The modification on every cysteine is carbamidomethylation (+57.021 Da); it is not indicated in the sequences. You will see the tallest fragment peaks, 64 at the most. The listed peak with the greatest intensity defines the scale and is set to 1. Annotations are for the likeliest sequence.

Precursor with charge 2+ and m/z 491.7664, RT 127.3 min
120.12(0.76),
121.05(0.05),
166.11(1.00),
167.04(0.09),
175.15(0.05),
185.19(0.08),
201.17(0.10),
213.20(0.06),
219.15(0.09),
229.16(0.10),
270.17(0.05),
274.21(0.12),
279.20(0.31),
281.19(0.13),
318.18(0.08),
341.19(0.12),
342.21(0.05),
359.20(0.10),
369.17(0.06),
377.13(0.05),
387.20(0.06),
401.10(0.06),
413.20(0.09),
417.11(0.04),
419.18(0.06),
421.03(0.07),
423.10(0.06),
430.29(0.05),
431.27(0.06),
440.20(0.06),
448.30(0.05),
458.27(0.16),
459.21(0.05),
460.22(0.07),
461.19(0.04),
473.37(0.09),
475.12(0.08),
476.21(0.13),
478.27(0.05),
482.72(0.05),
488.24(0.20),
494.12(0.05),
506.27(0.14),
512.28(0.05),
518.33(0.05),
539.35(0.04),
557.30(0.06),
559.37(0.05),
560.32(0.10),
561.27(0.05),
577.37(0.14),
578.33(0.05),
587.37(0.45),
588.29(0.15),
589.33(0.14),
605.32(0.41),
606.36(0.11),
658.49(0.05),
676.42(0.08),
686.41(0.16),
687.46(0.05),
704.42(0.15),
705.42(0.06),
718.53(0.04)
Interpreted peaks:
120.12 → imm(F)
166.11 → y_1
201.17 → a_2
229.16 → b_2
279.20 → y_2
359.20 → a_4
369.17 → b_4-H2O
387.20 → b_4
430.29 → a_5
440.20 → b_5-H2O
458.27 → b_5
459.21 → b_5 13C
577.37 → a_6
587.37 → b_6-H2O
588.29 → b_6-H2O 13C
605.32 → b_6
606.36 → b_6 13C
676.42 → a_7
686.41 → b_7-H2O
687.46 → b_7-H2O 13C
704.42 → b_7
705.42 → b_7 13C
First choice: VEGTAFVIF (99%)
Modified residues: none; Explained intensity: 60%; Backbone bonds with an ion: 6 of 8; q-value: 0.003; Source protein: Complement C3 (C3, P01024); Organism: Homo sapiens; Cleavage: one end was not made by the enzyme; Order not fixed by the main ion series: V1-E2, G3-T4

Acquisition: Species of origin: Homo sapiens. The sample: material: neuron-derived exosomes from blood plasma; clinical group: Parkinson disease; extract: L1CAM immunocapture, S-trap tryptic digest. Proteolysis was carried out with trypsin. Instrument used: Orbitrap Fusion. Fragmentation used: HCD. Fragment m/z values are accurate only to about 0.5.